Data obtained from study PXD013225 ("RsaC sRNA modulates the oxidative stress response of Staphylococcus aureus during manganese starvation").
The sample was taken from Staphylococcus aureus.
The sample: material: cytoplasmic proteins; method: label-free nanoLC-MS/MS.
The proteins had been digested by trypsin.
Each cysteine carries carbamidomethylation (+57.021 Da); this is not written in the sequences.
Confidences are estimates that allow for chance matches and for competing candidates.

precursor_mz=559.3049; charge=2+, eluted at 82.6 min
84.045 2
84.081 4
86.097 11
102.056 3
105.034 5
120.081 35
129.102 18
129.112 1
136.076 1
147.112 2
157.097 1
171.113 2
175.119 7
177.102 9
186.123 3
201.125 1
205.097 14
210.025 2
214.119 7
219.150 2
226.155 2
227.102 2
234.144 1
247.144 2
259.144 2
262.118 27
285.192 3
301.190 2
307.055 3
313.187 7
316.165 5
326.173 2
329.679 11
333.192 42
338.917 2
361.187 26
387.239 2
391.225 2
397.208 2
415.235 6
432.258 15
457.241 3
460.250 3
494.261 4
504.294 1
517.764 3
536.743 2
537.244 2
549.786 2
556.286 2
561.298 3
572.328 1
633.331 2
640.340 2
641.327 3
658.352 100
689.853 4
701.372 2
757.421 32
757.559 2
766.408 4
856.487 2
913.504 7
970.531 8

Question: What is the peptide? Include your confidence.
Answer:
#1 FGGVVPEVASR | 99%

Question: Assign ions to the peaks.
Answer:
658.352,y6
333.192,y3
120.081,imm(F)
757.421,y7
262.118,b3
361.187,b4
129.102,GV-CO internal
432.258,y4
205.097,b2
329.679,y6++
177.102,a2
970.531,y10
913.504,y9
214.119,GGV internal
313.187,GGVV internal
175.119,y1
316.165,y3-NH3
641.327,y6-NH3
102.056,imm(E)
561.298,y5
326.173,VPE internal
856.487,y8
640.340,y6-H2O
84.045,imm(E-H2O)
171.113,VA internal
227.102,PE internal
397.208,PEVA internal
157.097,GV internal
129.112,imm(R)

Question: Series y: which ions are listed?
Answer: y1, y3, y4, y5, y6, y7, y8, y9 and y10.

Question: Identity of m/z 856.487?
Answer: mz=856.487; ion=y8; description=the last 8 residues (VVPEVASR), charge 1+